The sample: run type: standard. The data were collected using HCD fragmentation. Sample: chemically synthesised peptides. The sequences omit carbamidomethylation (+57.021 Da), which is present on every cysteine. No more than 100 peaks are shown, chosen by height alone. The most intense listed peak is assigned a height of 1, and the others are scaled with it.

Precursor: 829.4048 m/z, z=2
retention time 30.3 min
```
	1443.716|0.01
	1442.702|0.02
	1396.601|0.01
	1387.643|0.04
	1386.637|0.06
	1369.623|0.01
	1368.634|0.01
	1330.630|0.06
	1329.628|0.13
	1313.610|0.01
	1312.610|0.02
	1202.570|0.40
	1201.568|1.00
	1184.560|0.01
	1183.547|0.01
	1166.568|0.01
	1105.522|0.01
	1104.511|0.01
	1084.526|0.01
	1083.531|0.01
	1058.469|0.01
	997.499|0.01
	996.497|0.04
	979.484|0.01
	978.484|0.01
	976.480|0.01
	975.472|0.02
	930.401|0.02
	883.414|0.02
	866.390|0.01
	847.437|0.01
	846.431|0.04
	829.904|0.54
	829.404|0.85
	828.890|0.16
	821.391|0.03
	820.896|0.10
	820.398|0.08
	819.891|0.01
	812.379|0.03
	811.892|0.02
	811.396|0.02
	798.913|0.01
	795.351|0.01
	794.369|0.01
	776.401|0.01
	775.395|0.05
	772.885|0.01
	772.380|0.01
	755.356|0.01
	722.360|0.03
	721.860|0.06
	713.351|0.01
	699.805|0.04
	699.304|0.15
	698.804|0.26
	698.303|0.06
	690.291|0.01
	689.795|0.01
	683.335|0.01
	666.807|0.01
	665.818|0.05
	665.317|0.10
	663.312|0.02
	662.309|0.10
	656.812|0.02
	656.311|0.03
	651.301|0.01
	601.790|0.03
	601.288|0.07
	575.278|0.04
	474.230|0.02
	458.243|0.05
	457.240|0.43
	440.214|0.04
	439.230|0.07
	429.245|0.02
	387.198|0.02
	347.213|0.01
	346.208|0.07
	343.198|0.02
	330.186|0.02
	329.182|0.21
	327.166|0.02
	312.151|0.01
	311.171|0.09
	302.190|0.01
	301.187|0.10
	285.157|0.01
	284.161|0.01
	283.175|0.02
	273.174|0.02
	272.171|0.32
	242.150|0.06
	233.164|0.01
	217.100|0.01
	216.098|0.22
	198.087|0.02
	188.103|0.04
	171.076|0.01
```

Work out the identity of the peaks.
mz,ion
188.103,a2
198.087,b2-H2O
216.098,b2
217.100,b2 13C
242.150,int LQ
272.171,y2
273.174,y2 13C
301.187,a3
302.190,a3 13C
311.171,b3-H2O
329.182,b3
330.186,b3 13C
343.198,int TLQ
387.198,y3
429.245,a4
439.230,b4-H2O
440.214,b4-NH3
457.240,b4
458.243,b4 13C
474.230,y4
575.278,y5
601.288,y11²⁺
601.790,y11²⁺ 13C
656.311,y12-H2O²⁺
656.812,y12-H2O²⁺ 13C
662.309,y6
663.312,y6 13C
665.317,y12²⁺
665.818,y12²⁺ 13C
683.335,b6
713.351,y13-NH3²⁺
721.860,y13²⁺
722.360,y13²⁺ 13C
772.380,y14²⁺
772.885,y14²⁺ 13C
775.395,y7
776.401,y7 13C
794.369,b7-H2O
795.351,b7-NH3
812.379,b7
820.398,p-H2O²⁺
820.896,p-NH3²⁺
821.391,p-NH3²⁺ 13C
829.404,p²⁺
829.904,p²⁺ 13C
846.431,y8
847.437,y8 13C
866.390,b8-NH3
883.414,b8
975.472,y9
976.480,y9 13C
978.484,b9-H2O
996.497,b9
997.499,b9 13C
1083.531,b10
1084.526,b10 13C
1104.511,y10
1105.522,y10 13C
1166.568,b11-H2O
1201.568,y11
1202.570,y11 13C
1312.610,y12-NH3
1313.610,y12-NH3 13C
1329.628,y12
1330.630,y12 13C
1368.634,b13-H2O
1386.637,b13
1387.643,b13 13C
1442.702,y13
1443.716,y13 13C

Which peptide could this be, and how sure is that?
NTLQPEEALSTSDPR
Match confidence: 99%